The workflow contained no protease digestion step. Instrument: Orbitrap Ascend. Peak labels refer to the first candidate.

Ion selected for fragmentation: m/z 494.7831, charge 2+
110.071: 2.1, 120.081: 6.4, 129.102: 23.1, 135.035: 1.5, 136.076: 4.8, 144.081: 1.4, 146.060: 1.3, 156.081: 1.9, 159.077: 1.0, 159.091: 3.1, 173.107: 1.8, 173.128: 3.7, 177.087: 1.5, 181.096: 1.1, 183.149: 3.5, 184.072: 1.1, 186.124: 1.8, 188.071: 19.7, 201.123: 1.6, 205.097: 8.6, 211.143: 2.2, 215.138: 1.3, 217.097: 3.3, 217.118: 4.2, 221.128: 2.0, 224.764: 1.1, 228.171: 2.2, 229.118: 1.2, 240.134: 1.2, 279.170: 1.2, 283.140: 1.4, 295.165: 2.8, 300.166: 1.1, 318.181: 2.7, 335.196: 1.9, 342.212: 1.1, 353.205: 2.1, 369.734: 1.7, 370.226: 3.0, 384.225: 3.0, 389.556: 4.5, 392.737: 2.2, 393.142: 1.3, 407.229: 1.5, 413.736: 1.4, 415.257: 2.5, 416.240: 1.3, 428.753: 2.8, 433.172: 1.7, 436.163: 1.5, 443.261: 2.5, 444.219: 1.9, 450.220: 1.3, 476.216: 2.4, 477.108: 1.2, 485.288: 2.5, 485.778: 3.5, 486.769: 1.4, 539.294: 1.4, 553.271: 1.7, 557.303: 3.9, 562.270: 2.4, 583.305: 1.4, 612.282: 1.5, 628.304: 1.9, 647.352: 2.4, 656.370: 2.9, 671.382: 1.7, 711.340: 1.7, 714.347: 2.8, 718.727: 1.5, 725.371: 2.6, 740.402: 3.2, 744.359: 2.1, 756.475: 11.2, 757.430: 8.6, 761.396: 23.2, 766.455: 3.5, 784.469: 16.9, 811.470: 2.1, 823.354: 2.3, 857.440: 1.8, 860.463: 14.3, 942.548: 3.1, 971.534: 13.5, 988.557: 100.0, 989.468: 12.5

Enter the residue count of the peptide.
Residues: 9.

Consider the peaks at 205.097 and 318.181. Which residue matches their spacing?
The gap amounts to 113.084; the matching residue is leucine or isoleucine (L/I) at residue mass 113.084.

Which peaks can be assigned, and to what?
  159.091 Imm-W
  205.097 y_1
  211.143 b_2-NH3
  228.171 b_2
  300.166 NGK internal
  318.181 y_2
  342.212 b_3
  384.225 b_8-NH3++
  392.737 b_8++
  444.219 y_4-H2O
  485.778 parent-H2O++
  647.352 y_6
  671.382 b_7
  756.475 a_8
  761.396 y_7
  766.455 b_8-H2O
  784.469 b_8
  860.463 y_8
  988.557 parent

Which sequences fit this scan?
KVNGKGSLW
Reliability: 0.99
Also possible: -

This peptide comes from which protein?
Forkhead box protein N2 (FOXN2, P32314), residues 179 to 187.

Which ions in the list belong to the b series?
b2, b3, b7 and b8.

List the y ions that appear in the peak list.
y1, y2, y6, y7 and y8.